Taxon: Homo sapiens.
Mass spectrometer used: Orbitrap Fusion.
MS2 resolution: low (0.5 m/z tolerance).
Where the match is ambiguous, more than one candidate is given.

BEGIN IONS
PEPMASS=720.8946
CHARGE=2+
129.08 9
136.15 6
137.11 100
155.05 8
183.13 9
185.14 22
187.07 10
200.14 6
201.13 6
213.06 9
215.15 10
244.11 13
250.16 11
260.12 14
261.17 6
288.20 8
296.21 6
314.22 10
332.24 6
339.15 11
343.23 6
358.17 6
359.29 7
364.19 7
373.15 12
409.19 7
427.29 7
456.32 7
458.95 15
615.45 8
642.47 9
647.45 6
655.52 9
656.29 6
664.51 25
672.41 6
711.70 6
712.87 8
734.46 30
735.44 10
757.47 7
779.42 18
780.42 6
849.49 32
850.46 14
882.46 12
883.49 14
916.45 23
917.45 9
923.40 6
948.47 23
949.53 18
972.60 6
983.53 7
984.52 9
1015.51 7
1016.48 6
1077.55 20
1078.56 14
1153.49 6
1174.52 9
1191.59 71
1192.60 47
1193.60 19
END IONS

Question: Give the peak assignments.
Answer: y10 1191.59 | y10 M+1 1192.60 | y7 849.49 | y6 734.46 | y11^2 664.51 | y8 948.47 | y1 185.14 | y9 1077.55 | y9 M+1 1078.56 | y7 M+1 850.46 | b2 250.16 | y2-H2O 314.22 | y6 M+1 735.44 | y11-H2O^2 655.52 | y10-NH3 1174.52 | b3 364.19 | y5 647.45 | y2 332.24

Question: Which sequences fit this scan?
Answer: IK[Label:13C(6)15N(2)]NEVDSTLTFR[Label:13C(6)15N(4)]
Conf.: confident, 99%

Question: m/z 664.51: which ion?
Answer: The ion at m/z 664.51 is y11^2, corresponding to the last 11 residues (KNEVDSTLTFR), charge 2+.

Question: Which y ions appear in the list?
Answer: y1, y2, y5, y6, y7, y8, y9, y10 and y11.

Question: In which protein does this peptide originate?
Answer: Succinate dehydrogenase [ubiquinone] iron-sulfur subunit, mitochondrial (SDHB, P21912), residues 79 to 90.